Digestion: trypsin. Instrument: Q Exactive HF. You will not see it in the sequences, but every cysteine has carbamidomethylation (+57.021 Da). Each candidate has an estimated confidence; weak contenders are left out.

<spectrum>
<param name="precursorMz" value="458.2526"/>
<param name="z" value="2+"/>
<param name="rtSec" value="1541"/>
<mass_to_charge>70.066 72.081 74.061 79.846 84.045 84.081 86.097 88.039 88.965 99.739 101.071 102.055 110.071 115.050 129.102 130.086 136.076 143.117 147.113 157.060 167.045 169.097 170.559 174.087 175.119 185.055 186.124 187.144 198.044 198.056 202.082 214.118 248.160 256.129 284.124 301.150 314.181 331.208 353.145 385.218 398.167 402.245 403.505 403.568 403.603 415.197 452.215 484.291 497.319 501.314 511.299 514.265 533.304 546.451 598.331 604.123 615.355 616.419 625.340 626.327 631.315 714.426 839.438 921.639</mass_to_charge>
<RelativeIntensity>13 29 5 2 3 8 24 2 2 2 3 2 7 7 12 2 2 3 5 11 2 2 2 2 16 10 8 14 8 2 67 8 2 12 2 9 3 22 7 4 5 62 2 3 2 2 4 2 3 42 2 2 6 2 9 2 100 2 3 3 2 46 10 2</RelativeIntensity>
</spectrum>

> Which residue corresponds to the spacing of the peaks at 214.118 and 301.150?
They sit 87.032 apart, and that matches serine (S) (residue mass 87.032).

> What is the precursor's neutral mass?
Result 914.491 Da; calc: (m/z − 1.00728) × 2.

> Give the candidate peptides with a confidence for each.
{"VNSNPRTK": "95%"}

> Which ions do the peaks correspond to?
615.36 is y5 | 501.31 is y4 | 72.08 is V immonium | 70.07 is P immonium | 129.10 is y1-H2O | 598.33 is y5-NH3 | 301.15 is b3 | 214.12 is b2 | 186.12 is a2 | 84.08 is K-NH3 immonium | 398.17 is b4-NH3 | 147.11 is y1 | 74.06 is T immonium | 130.09 is y1-NH3 | 284.12 is b3-NH3 | 248.16 is y2 | 415.20 is b4 | 484.29 is y4-NH3

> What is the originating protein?
RICTOR_N domain-containing protein (A0A3Q0KC18), residues 178 to 185 (not unique: other genes encoding it, 1).

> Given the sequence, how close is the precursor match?
Theoretical m/z = 458.2540, thus error = -3.0 ppm.

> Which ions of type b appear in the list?
b2, b3 and b4.